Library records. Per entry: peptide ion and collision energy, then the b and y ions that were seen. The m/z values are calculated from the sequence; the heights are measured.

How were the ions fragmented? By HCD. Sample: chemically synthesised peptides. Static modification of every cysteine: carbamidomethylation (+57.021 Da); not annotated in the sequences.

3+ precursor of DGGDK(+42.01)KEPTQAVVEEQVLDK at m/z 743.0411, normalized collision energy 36
m_z=147.113 intensity=300 ann=y1 / m_z=173.056 intensity=290 ann=b2 / m_z=230.077 intensity=230 ann=b3 / m_z=258.108 intensity=290 ann=b5^2+ / m_z=262.140 intensity=539 ann=y2
m_z=345.104 intensity=210 ann=b4 / m_z=375.224 intensity=669 ann=y3 / m_z=386.677 intensity=80 ann=b7^2+ / m_z=474.292 intensity=410 ann=y4 / m_z=485.727 intensity=150 ann=b9^2+
m_z=515.210 intensity=380 ann=b5 / m_z=549.757 intensity=140 ann=b10^2+ / m_z=585.275 intensity=749 ann=b11^2+ / m_z=602.351 intensity=260 ann=y5 / m_z=634.810 intensity=20 ann=b12^2+
m_z=643.305 intensity=130 ann=b6 / m_z=684.344 intensity=70 ann=b13^2+ / m_z=731.393 intensity=460 ann=y6 / m_z=772.347 intensity=829 ann=b7 / m_z=860.436 intensity=779 ann=y7
m_z=959.504 intensity=999 ann=y8 / m_z=970.448 intensity=170 ann=b9 / m_z=983.492 intensity=30 ann=b18^2+ / m_z=1058.573 intensity=330 ann=y9 / m_z=1098.506 intensity=80 ann=b10
m_z=1129.610 intensity=200 ann=y10 / m_z=1169.543 intensity=150 ann=b11 / m_z=1257.668 intensity=30 ann=y11 / m_z=1367.680 intensity=20 ann=b13

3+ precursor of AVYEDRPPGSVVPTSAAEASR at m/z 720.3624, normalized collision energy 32
m_z=171.113 intensity=170 ann=b2 / m_z=175.119 intensity=30 ann=y1 / m_z=333.188 intensity=60 ann=y3 / m_z=334.176 intensity=20 ann=b3 / m_z=445.222 intensity=250 ann=y9^2+
m_z=462.231 intensity=10 ann=y4 / m_z=533.268 intensity=80 ann=y5 / m_z=536.757 intensity=50 ann=b10^2+ / m_z=586.291 intensity=10 ann=b11^2+ / m_z=604.305 intensity=60 ann=y6
m_z=691.337 intensity=210 ann=y7 / m_z=713.370 intensity=30 ann=y15^2+ / m_z=734.347 intensity=40 ann=b6 / m_z=791.421 intensity=50 ann=y16^2+ / m_z=792.385 intensity=170 ann=y8
m_z=848.934 intensity=80 ann=y17^2+ / m_z=849.428 intensity=50 ann=b17^2+ / m_z=889.437 intensity=999 ann=y9 / m_z=913.456 intensity=90 ann=y18^2+ / m_z=913.950 intensity=80 ann=b18^2+
m_z=985.474 intensity=20 ann=b9 / m_z=988.506 intensity=40 ann=y10 / m_z=994.987 intensity=320 ann=y19^2+ / m_z=1072.506 intensity=140 ann=b10 / m_z=1171.574 intensity=260 ann=b11
m_z=1270.643 intensity=170 ann=b12 / m_z=1425.733 intensity=10 ann=y15

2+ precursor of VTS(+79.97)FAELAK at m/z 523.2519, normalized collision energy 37
m_z=147.113 intensity=609 ann=y1 / m_z=201.123 intensity=420 ann=b2 / m_z=218.150 intensity=689 ann=y2 / m_z=331.234 intensity=669 ann=y3 / m_z=339.695 intensity=30 ann=y6^2+
m_z=368.122 intensity=30 ann=b3 / m_z=460.277 intensity=509 ann=y4 / m_z=531.314 intensity=999 ann=y5 / m_z=678.382 intensity=440 ann=y6 / m_z=845.380 intensity=160 ann=y7
m_z=946.428 intensity=20 ann=y8